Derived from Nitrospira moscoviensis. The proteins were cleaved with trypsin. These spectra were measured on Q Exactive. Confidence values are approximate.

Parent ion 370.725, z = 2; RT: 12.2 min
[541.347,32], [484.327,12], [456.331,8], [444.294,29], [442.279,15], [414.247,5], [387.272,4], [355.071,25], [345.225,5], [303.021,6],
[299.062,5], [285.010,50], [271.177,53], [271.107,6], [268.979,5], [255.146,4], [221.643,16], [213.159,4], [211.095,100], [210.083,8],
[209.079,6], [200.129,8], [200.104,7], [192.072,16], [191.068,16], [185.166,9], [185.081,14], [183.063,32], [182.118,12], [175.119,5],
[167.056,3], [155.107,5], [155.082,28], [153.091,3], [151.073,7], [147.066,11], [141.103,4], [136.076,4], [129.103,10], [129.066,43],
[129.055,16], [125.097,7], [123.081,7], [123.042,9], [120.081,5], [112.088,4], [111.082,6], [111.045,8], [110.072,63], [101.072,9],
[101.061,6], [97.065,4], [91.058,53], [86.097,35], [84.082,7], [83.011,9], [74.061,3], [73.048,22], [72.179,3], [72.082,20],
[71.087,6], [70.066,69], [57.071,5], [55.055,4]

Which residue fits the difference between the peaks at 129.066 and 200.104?
Delta = 71.038; match: alanine (A) (residue mass 71.037).

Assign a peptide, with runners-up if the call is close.
AGAPGIRV
Chance of being right: 0.90

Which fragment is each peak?
imm P 70.066; imm V 72.082; imm L/I 86.097; a2+ 101.072; imm R-NH3 112.088; b2+ 129.066; b3+ 200.104; y5++ 271.177; y3+ 387.272; y4+ 444.294; y5+ 541.347

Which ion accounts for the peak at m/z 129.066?
Peak at m/z 129.066, assigned b2+: the first 2 residues (AG), charge 1+.

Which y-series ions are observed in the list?
y3, y4 and y5.